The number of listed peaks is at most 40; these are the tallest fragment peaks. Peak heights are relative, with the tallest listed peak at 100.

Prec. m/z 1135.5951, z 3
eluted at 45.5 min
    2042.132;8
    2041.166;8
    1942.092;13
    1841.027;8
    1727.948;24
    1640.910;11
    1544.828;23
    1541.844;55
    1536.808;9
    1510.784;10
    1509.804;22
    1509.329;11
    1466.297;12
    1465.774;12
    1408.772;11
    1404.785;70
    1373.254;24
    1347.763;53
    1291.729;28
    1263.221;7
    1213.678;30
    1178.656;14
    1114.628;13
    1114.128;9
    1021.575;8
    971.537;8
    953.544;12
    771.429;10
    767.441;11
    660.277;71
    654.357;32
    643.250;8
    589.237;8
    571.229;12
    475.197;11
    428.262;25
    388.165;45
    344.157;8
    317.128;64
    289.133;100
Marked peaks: 428.262 is y4; 654.357 is y6 +PE; 767.441 is y7 +L; 953.544 is y9 +SV; 1347.763 is y13; 1404.785 is y14 +G; 1541.844 is y15 +H; 771.429 is y15++; 1640.910 is y16 +V; 1727.948 is y17 +S; 1841.027 is y18 +L; 1942.092 is y19 +T; 971.537 is y19++; 2041.166 is y20 +V; 1114.128 is y22++ +SV; 1213.678 is y24++ +AQ; 1263.221 is y25++ +V; 1291.729 is y26++ +G; 1373.254 is y27++ +Y; 1408.772 is y28++ +A; 1465.774 is y29++ +N; 1544.828 is y31++ +AS; 317.128 is b2 +[Carbamidomethyl]-C[Carbamidomethyl]V; 388.165 is b3 +A; 475.197 is b4 +S; 589.237 is b5 +N; 660.277 is b6 +A; 571.229 is b5-H2O; 643.250 is b6-NH3; 289.133 is a2; 344.157 is int ASNA; 1114.628 is y22++ 13C
Candidates:
1) [Carbamidomethyl]-C[Carbamidomethyl]VASNAYGVAQSVVTLSVHGPPTVSVLPEGPVR - 75%
Measured neutral mass: 3403.763 Da

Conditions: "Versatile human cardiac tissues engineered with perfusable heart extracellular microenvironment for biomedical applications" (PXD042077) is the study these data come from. The sample comes from Sus scrofa domesticus. Conditions of this sample: material: decellularized heart extracellular matrix hydrogel. The peptides come from proteins digested with trypsin. Spectra from Q Exactive HF, fragmentation method HCD.